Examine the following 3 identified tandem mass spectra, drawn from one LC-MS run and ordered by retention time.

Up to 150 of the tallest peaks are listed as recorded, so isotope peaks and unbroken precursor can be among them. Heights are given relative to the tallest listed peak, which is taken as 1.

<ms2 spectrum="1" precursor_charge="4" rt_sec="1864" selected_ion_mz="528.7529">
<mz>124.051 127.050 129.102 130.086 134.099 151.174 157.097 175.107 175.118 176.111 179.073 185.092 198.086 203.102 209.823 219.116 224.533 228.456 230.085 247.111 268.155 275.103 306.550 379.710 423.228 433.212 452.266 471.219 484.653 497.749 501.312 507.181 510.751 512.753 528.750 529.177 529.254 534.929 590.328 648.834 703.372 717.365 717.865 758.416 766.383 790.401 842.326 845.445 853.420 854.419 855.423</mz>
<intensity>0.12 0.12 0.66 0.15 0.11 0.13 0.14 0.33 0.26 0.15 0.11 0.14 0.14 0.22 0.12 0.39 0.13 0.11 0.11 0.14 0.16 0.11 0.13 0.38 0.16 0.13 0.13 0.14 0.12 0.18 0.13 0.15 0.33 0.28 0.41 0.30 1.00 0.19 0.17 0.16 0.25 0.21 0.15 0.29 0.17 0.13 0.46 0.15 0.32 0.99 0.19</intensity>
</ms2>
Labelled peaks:
mz,ion
175.12,y1 +R
501.31,y4 +VQV
703.37,y6 +SD
790.40,y7 +S
648.83,y11^2
717.37,y12^2 +H
247.11,b2 +M[Oxidation]V
219.12,a2
512.75,precursor-CH4SO^4
528.75,precursor^4
717.87,y12^2 iso1
Possible peptides: {"M[Oxidation]VM[Oxidation]VADHLQQHSSDVQVR": "90%"}
Mods: oxidation on M1 and oxidation on M3; Elemental formula: C86H142N28O30S2; Precursor mass error: -3.0 ppm; Cleavages seen: 7 of 17; Source protein: Putative glycosyltransferase (NVIE_004520, A0A060HM41); Neutral mass: 2110.982 Da

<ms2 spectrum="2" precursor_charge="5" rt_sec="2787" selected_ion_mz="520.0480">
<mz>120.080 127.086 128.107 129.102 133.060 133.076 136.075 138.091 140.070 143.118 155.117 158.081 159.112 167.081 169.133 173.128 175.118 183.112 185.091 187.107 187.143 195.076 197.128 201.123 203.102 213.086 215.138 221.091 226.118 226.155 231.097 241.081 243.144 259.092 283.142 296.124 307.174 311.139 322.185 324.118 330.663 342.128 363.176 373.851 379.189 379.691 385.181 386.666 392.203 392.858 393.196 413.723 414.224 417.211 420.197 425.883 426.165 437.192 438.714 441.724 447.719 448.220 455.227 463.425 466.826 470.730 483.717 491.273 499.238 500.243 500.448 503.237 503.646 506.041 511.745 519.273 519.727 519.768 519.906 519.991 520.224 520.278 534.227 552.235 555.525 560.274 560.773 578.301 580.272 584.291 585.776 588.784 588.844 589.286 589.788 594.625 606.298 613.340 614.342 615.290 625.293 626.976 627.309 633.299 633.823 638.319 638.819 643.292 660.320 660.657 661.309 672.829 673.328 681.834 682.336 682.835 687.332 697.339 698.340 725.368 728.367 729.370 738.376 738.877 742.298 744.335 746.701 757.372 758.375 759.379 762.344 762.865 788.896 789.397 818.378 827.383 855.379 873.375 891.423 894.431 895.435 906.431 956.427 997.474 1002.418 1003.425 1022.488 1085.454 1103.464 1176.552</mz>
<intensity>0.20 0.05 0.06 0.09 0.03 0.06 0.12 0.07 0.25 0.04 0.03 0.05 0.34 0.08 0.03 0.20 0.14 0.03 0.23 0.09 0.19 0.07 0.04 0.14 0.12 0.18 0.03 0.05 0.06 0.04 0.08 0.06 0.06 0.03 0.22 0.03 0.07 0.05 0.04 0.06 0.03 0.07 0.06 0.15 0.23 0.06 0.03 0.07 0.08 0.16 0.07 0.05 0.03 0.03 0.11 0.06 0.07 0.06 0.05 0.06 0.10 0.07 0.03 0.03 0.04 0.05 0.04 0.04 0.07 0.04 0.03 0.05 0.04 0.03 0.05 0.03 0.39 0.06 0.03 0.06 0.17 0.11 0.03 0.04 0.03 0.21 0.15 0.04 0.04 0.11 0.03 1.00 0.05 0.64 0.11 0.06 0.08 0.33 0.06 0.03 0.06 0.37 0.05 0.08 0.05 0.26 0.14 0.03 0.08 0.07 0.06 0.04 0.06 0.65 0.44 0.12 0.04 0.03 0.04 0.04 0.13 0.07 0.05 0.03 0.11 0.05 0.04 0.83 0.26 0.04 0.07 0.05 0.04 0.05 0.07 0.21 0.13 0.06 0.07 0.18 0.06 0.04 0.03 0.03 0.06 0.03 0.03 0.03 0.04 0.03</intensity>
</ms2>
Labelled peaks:
mz,ion
175.12,y1 +R
322.19,y2 +F
660.32,y6
330.66,y6^2
757.37,y7 +P
379.19,y7^2
894.43,y8 +H
447.72,y8^2
1022.49,y9 +Q
511.75,y9^2
560.27,y10^2 +P
373.85,y10^3
1176.55,y11 +G
588.78,y11^2
392.86,y11^3
638.32,y12^2 +V
425.88,y12^3
681.83,y13^2 +S
738.38,y14^2 +L
788.90,y15^2 +T
448.22,y20^5
231.10,b2 +ET
499.24,y4-NH3
643.29,y6-NH3
438.71,y8-H2O^2
503.24,y9-NH3^2
580.27,y11-NH3^2
672.83,y13-H2O^2
213.09,b2-H2O
342.13,b3-H2O
742.30,b6-H2O
855.38,b7-H2O
956.43,b8-CH4SO
1002.42,b8-H2O
1103.46,b9-H2O
552.24,b9-H2O^2
203.10,a2
159.11,internal SV-CO
173.13,internal LS-CO
183.11,internal LS-H2O
187.11,internal SV
187.14,internal TL-CO
197.13,internal TL-H2O
201.12,internal LS
215.14,internal TL
226.12,internal PQ
241.08,internal EE-H2O
259.09,internal EE
363.18,internal PQH
420.20,internal GPQH
120.08,imm F
379.69,y7^2 iso1
393.20,y11^3 iso1
500.24,y4-NH3 iso1
560.77,y10^2 iso1
589.29,y11^2 iso1
589.79,y11^2 iso2
638.82,y12^2 iso1
673.33,y13-H2O^2 iso1
682.34,y13^2 iso1
682.84,y13^2 iso2
738.88,y14^2 iso1
758.38,y7 iso1
759.38,y7 iso2
789.40,y15^2 iso1
895.44,y8 iso1
1003.43,b8-H2O iso1
Possible peptides: {"ETEEDRLM[Oxidation]TLSVGPQHPGSGHFR": "99%"}
Mods: oxidation on M8; Elemental formula: C109H170N34O38S; Precursor mass error: -3.8 ppm; Cleavages seen: 14 of 22; Source protein: NADH-quinone oxidoreductase subunit D (nuoD, A0A060HPD0); Neutral mass: 2595.204 Da

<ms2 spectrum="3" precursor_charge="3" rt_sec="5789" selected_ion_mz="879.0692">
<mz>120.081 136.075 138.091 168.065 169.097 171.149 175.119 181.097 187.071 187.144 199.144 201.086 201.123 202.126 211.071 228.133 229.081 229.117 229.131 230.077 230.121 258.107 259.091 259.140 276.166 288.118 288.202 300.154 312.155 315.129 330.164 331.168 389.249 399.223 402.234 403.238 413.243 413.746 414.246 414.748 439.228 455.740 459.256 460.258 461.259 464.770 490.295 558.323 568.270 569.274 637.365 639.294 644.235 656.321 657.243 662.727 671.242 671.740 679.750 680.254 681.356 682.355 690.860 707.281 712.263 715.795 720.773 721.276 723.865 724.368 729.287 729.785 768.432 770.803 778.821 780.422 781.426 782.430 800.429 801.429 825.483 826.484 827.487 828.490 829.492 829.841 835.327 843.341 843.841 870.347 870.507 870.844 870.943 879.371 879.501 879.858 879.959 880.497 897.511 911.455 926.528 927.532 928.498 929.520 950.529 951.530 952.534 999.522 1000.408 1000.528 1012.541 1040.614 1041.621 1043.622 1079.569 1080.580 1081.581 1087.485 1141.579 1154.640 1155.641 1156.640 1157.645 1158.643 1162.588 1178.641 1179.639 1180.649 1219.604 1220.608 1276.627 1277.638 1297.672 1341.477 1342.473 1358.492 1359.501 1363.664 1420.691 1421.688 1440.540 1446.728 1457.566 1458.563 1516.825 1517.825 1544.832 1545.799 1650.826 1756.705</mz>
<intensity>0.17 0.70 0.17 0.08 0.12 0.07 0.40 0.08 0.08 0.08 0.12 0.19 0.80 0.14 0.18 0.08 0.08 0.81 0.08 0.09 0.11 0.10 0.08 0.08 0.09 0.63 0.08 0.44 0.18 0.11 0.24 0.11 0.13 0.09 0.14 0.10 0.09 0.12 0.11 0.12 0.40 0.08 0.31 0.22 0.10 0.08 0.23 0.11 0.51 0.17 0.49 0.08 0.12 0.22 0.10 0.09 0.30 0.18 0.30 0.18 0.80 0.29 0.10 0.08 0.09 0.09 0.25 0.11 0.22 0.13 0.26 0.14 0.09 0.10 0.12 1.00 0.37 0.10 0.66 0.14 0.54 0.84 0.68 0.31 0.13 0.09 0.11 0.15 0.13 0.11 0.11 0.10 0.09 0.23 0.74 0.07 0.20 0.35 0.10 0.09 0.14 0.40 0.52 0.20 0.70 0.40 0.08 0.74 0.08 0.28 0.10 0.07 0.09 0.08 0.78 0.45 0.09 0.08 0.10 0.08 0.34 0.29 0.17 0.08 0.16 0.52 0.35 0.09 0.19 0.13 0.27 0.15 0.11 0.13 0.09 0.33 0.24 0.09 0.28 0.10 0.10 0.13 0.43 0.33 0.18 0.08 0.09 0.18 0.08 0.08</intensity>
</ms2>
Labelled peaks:
mz,ion
175.12,y1 +R
276.17,y2 +T
439.23,y3 +Y
568.27,y4 +E
681.36,y5 +L
780.42,y6 +V
950.53,y8 +AV
1079.57,y9 +E
1178.64,y10 +V
230.08,b2 +DN
644.24,b11^2
1358.49,b12 +A
679.75,b12^2
1457.57,b13 +V
729.29,b13^2
778.82,b14^2 +V
843.34,b15^2 +E
1756.71,b16 +A
259.14,y2-NH3
1341.48,b12-NH3
671.24,b12-NH3^2
1440.54,b13-NH3
720.77,b13-NH3^2
870.35,b16-NH3^2
399.22,internal AVVE
136.08,imm Y
569.27,y4 iso1
671.74,b12-NH3^2 iso1
680.25,b12^2 iso1
682.36,y5 iso1
721.28,b13-NH3^2 iso1
729.79,b13^2 iso1
781.43,y6 iso1
782.43,y6 iso2
843.84,b15^2 iso1
870.84,b16-NH3^2 iso1
951.53,y8 iso1
952.53,y8 iso2
1080.58,y9 iso1
1081.58,y9 iso2
1179.64,y10 iso1
1180.65,y10 iso2
1342.47,b12-NH3 iso1
1359.50,b12 iso1
1458.56,b13 iso1
Possible peptides: {"DNNNNNYHADDAVVEAVVLEYTR": "99%"}
Mods: none; Elemental formula: C111H167N33O42; Precursor mass error: -3.4 ppm; Cleavages seen: 13 of 22; Source protein: HTH marR-type domain-containing protein (NVIE_020510, A0A060HS29); Neutral mass: 2634.186 Da
Probable co-eluting peptide: DLAENLSSEGAEGSGGYAQYFTTIR [z=3] - b2 229.12, y2 288.20, b3 300.15, y3 389.25, y4 490.30, y5 637.37, b6 656.32, y6 800.43, y8 999.52, b11 1087.49, y9 1162.59, y10 1219.60, y11 1276.63, y12 1363.66, y13 1420.69

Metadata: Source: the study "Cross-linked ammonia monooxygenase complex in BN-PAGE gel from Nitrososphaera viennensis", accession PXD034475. Organism(s): Nitrososphaera viennensis EN76. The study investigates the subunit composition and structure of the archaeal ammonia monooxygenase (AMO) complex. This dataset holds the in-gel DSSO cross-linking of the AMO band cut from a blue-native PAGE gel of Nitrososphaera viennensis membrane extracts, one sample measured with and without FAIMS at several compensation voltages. Membranes from ultracentrifugation, DDM extraction, BN-PAGE; AMO band cut and cross-linked in-gel with DSSO, trypsin digestion; nano-LC (UltiMate 3000 RSLC) on Q Exactive HF-X, with or without FAIMS at CV -40/-55/-70 V. Sample conditions: strain: EN76; material: membrane protein complex (ammonia monooxygenase band); treatment: DSSO cross-linking; medium: freshwater medium with ammonium chloride and pyruvate, continuous culture; extract: DDM membrane extract, BN-PAGE band 7. The peptides result from digestion with trypsin. These are HCD spectra.